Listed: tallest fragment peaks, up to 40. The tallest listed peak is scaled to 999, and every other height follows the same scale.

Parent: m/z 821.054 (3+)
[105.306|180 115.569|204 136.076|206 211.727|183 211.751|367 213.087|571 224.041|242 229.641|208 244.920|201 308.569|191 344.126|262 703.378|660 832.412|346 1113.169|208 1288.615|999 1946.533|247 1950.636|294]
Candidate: SSKEEAQQADVPDMLEAAESIGR, weak
Peak assignments: y(12) at 1288.62; y(7) at 703.38; y(8) at 832.41; internal-PDM at 344.13

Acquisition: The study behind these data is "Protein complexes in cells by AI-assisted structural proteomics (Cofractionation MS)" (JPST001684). The origin of the sample is Bacillus subtilis subsp. subtilis str. 168. Sample conditions: strain: 168. The proteins had been digested by trypsin. Measured on Q Exactive.